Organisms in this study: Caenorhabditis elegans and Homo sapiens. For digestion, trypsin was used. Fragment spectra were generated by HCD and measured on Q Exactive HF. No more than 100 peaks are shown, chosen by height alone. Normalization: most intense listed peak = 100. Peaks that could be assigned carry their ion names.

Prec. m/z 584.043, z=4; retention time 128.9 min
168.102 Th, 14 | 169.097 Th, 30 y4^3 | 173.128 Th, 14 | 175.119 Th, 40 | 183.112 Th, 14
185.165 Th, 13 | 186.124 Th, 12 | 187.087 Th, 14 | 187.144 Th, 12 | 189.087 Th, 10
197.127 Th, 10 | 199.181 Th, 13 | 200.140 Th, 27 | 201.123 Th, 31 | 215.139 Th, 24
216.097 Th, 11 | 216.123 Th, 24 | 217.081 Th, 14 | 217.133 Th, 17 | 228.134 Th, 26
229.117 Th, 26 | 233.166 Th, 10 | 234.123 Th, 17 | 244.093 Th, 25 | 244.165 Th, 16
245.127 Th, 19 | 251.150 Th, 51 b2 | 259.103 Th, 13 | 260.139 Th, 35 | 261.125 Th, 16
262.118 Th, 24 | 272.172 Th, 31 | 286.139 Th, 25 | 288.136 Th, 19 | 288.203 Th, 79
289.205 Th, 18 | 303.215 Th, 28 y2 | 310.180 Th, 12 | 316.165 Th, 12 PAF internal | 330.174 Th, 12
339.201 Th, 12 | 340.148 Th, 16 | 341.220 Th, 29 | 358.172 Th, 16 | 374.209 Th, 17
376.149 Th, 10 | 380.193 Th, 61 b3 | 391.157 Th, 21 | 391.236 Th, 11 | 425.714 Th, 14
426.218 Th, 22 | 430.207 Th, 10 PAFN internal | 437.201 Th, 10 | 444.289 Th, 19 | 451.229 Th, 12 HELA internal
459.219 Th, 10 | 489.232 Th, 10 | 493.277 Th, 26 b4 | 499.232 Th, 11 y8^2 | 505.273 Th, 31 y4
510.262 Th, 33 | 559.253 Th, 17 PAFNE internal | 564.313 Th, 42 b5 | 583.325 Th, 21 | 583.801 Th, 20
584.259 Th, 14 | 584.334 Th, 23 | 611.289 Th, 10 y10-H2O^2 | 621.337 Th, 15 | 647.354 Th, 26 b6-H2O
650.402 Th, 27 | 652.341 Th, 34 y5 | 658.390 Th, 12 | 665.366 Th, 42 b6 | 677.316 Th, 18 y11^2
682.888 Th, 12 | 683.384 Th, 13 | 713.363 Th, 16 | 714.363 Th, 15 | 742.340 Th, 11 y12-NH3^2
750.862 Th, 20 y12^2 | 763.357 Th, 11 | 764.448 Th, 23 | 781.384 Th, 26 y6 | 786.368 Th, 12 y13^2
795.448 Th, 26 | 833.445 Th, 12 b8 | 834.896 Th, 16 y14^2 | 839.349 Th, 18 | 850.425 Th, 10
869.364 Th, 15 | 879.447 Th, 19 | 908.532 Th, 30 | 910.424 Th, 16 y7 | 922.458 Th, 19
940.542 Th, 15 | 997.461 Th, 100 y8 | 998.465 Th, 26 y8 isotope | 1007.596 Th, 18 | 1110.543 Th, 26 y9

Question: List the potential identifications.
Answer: LHELATPAFNEISEEFSDRK [99%]

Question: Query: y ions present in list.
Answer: y2, y4, y5, y6, y7, y8, y9, y11, y12, y13 and y14.

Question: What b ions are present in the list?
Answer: b2, b3, b4, b5, b6 and b8.

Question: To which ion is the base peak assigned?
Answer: That's y8 at m/z 997.461, in other words the last 8 residues (SEEFSDRK), charge 1+.

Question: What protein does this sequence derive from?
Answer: Kinetochore protein Nuf2 homolog (him-10, Q21952, Caenorhabditis elegans), residues 129 to 148.